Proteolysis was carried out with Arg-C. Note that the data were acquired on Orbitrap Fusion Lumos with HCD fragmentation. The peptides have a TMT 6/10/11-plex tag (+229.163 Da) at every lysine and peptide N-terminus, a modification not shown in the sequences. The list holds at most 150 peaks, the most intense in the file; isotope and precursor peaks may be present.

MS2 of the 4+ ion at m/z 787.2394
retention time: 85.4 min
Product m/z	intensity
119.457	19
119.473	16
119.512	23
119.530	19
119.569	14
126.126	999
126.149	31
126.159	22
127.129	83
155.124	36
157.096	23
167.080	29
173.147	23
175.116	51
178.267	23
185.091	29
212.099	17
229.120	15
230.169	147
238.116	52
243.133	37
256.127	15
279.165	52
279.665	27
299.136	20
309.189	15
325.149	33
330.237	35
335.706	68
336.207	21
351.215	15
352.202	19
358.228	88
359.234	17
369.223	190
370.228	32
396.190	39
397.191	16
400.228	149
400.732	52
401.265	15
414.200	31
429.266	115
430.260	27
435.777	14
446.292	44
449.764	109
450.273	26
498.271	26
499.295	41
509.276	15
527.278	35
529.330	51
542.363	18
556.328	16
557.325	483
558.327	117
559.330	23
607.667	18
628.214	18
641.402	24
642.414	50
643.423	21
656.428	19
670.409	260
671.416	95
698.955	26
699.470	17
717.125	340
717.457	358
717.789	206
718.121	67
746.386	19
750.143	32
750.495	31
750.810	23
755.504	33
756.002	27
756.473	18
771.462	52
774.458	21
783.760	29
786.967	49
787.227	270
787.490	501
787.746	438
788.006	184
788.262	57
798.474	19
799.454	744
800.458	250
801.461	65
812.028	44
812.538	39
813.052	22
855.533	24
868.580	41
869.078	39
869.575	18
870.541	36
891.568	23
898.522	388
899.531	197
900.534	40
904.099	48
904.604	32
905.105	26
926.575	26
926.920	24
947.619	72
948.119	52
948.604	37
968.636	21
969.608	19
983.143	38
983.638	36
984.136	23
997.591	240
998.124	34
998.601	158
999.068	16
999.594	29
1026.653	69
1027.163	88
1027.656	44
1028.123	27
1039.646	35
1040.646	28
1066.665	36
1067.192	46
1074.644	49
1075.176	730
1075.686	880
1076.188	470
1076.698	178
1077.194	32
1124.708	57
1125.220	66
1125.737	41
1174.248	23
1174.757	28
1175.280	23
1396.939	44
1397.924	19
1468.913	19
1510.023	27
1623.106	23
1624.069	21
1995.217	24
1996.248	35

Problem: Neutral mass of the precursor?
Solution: Taking the proton mass 1.00728 off the m/z and then multiplying by 4 gives 3144.928 Da.

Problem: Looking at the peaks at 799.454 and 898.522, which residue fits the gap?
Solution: For a gap of 99.068, the match is valine (V), with residue mass 99.068.

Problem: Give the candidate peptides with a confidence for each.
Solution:
- QAQIEVVPSASALIIKALKEPPR - 99%

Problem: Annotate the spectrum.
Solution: 126.126 reporter ion | 127.129 reporter ion | 157.096 internal-PS-CO | 167.080 internal-PS-H2O | 175.116 y1 | 185.091 internal-PS | 229.120 internal-EV | 230.169 cleaved tag | 238.116 internal-PSA-H2O | 243.133 internal-IE | 256.127 internal-PSA | 330.237 a1 | 351.215 y3-H2O | 352.202 y3-NH3 | 358.228 b1 | 359.234 b1 13C | 369.223 y3 | 370.228 y3 13C | 401.265 a2 | 414.200 internal-PSASA | 429.266 b2 | 498.271 y4 | 529.330 a3 | 557.325 b3 | 558.327 b3 13C | 559.330 b3 13C2 | 642.414 a4 | 643.423 a4 13C | 670.409 b4 | 671.416 b4 13C | 698.955 y8++ | 717.125 y16+++ | 717.457 y16+++ 13C | 717.789 y16+++ 13C2 | 718.121 y16+++ 13C3 | 750.143 y17+++ | 755.504 y9++ | 756.002 y9++ 13C | 771.462 a5 | 799.454 b5 | 800.458 b5 13C | 801.461 b5 13C2 | 812.028 y10++ | 855.533 y5 | 868.580 y11++ | 869.078 y11++ 13C | 869.575 y11++ 13C2 | 898.522 b6 | 899.531 b6 13C | 900.534 b6 13C2 | 904.099 y12++ | 904.604 y12++ 13C | 905.105 y12++ 13C2 | 926.575 b20+++ | 947.619 y13++ | 948.119 y13++ 13C | 983.143 y14++ | 983.638 y14++ 13C | 984.136 y14++ 13C2 | 997.591 b7 | 998.601 b7 13C | 1026.653 y15++ | 1027.163 y15++ 13C | 1039.646 y7 | 1040.646 y7 13C | 1066.665 y16-NH3++ | 1075.176 y16++ | 1075.686 y16++ 13C | 1076.188 y16++ 13C2 | 1076.698 y16++ 13C3 | 1124.708 y17++ | 1174.248 y18++ | 1174.757 y18++ 13C

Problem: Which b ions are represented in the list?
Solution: b1, b2, b3, b4, b5, b6, b7 and b20.

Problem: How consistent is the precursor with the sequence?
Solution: m/z (calc) = 787.2374; error = +2.5 ppm.